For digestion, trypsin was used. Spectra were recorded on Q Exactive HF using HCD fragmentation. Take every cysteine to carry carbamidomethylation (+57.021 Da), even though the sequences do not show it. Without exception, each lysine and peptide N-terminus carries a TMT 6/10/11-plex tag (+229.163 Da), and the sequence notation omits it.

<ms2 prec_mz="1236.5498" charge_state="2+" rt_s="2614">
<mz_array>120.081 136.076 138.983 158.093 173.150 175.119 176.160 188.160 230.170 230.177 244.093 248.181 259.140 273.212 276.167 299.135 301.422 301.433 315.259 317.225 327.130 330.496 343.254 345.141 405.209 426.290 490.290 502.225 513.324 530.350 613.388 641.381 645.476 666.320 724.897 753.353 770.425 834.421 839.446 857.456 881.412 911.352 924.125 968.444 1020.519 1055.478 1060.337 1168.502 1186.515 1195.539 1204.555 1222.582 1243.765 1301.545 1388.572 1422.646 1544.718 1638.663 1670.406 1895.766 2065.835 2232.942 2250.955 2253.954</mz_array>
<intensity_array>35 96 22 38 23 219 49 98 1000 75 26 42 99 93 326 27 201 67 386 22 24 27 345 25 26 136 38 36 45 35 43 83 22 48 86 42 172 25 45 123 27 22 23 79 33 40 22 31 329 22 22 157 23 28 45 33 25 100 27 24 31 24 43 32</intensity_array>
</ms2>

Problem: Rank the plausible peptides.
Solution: LM[+15.9949]SQESYSDMSSQSFNETR
Assignment confidence: 0.99

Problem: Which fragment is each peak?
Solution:
* 120.081 = F immonium
* 136.076 = Y immonium
* 158.093 = y1-NH3
* 175.119 = y1
* 230.170 = intact tag
* 244.093 = internal-NE
* 259.140 = y2-NH3
* 276.167 = y2
* 315.259 = a1
* 327.130 = internal-SQE-H2O
* 343.254 = b1
* 345.141 = internal-SQE
* 405.209 = y3
* 426.290 = b2-CH4SO
* 490.290 = b2
* 502.225 = y4-NH3
* 513.324 = b3-CH4SO
* 641.381 = b4-CH4SO
* 666.320 = y5
* 753.353 = y6
* 770.425 = b5-CH4SO
* 834.421 = b5
* 857.456 = b6-CH4SO
* 881.412 = y7
* 968.444 = y8
* 1020.519 = b7-CH4SO
* 1055.478 = y9
* 1168.502 = y10-H2O
* 1186.515 = y10
* 1222.582 = b9-CH4SO
* 1301.545 = y11
* 1388.572 = y12
* 1638.663 = y14
* 1895.766 = y16
* 2065.835 = y18-CH4SO

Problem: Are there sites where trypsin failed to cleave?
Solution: Zero missed sites.

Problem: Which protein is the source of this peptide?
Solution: Prickle-like protein 2 (Prickle2, Q80Y24), residues 477 to 495.

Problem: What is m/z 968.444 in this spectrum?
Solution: The ion y8 gives the peak at m/z 968.444; it corresponds to the last 8 residues (SQSFNETR), charge 1+.

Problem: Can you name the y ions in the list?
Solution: y1, y2, y3, y5, y6, y7, y8, y9, y10, y11, y12, y14 and y16.